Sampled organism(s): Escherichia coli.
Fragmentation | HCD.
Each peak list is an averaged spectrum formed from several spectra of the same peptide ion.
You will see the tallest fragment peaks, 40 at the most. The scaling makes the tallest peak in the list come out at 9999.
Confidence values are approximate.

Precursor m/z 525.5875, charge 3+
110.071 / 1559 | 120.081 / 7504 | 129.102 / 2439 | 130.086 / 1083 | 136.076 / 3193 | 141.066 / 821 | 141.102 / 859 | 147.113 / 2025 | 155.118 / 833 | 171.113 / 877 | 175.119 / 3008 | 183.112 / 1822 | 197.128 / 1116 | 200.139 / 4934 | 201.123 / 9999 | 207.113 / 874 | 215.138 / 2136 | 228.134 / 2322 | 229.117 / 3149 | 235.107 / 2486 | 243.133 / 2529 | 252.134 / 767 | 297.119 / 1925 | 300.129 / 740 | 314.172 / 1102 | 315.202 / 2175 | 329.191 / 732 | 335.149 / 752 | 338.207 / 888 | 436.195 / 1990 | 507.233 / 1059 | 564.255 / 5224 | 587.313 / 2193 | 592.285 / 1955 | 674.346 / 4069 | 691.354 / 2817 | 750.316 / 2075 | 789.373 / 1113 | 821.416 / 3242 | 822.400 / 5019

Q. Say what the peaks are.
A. 175.119 y1 | 215.138 a2 | 243.133 b2 | 314.172 int LEA | 335.149 y2 | 338.207 b3-H2O | 436.195 y3 | 507.233 y4 | 564.255 y5 | 750.316 y7

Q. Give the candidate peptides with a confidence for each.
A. ELLEAPTAGEGATC(cam)R (confidence 99%)